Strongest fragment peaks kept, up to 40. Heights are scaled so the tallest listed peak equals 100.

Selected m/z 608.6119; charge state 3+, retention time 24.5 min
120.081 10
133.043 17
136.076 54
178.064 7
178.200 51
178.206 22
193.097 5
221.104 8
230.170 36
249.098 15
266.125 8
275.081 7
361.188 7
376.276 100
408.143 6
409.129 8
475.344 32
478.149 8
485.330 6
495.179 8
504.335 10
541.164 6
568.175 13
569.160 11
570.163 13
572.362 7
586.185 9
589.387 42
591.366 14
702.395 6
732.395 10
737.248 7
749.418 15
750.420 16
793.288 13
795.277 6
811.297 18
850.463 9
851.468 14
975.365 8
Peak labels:
mz,ion
376.276,y_1 +K[TMT6plex]
475.344,y_2 +V
589.387,y_3 +N
749.418,y_4 +C[Carbamidomethyl]
850.463,y_5 +T
266.125,b_2 +QH
586.185,b_4 +C[Carbamidomethyl]C[Carbamidomethyl]
811.297,b_7 +PAG
572.362,y_3-17
732.395,y_4-17
249.098,b_2-17
408.143,b_3-18
409.129,b_3-17
568.175,b_4-18
569.160,b_4-17
737.248,b_6-17
793.288,b_7-18
275.081,int(C[Carbamidomethyl]N)
133.043,immonium C(cam)
136.076,immonium Y
230.170,cleaved tag
Proposed peptide: QHC[Carbamidomethyl]C[Carbamidomethyl]PAGYTC[Carbamidomethyl]NVK[TMT6plex]
Confidence: 0.99
Other contenders: none
Mods: carbamidomethylation on C3, carbamidomethylation on C4, carbamidomethylation on C10 and a TMT 6/10/11-plex tag on K13
Elemental formula: C72[13C]4H119N22[15N]O23S3
Theoretical neutral mass: 1822.8116 Da
Precursor error: +1.3 ppm
Cleavages seen: 8 of 12
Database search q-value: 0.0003
From protein: Progranulin (Grn, P28798)
Protein's organism: Mus musculus
Precursor neutral mass: 1822.814 Da
Residues the ladder does not order: Q1-H2, P5-G7

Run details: The sample was sourced from Mus musculus. Recorded for this sample: run type: fraction series; material: liver; genotype: Hlcs floxed; time: 24 h fasted; tmt mix: eGFP-injected control and iCre-injected Hlcs liver knockout; fraction: 4. Protease: trypsin. Fragmentation was carried out by HCD, with Orbitrap Fusion Lumos as the instrument.